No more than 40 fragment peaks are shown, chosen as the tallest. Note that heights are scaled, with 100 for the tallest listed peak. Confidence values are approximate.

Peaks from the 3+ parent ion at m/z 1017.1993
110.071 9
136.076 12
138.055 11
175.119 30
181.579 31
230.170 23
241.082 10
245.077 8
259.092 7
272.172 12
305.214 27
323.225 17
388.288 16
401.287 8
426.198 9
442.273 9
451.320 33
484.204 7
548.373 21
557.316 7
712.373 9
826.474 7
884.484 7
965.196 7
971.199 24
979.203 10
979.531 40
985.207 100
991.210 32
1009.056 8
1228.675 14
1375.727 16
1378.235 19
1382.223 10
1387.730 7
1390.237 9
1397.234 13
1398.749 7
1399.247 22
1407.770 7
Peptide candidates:
  [TMTpro]-S[Phospho]SSLGNSPERGPLRPFVPEQELLR | very low
  [TMTpro]-SS[Phospho]SLGNSPERGPLRPFVPEQELLR | very low
  [TMTpro]-SSS[Phospho]LGNSPERGPLRPFVPEQELLR | very low
  [TMTpro]-SSSLGNS[Phospho]PERGPLRPFVPEQELLR | very low
Same sequence; the site is what is uncertain.
Neutral mass: 3048.576 Da
Matched peaks under the best match: 175.119 -> y_1, 401.287 -> y_3, 884.484 -> y_7, 305.214 -> intact tag

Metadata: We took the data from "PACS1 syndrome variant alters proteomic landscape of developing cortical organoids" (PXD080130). The biological material was derived from Homo sapiens. Sample details: material: cortical organoids. For digestion, trypsin was used. MS/MS on Orbitrap Fusion Lumos, fragmentation by HCD.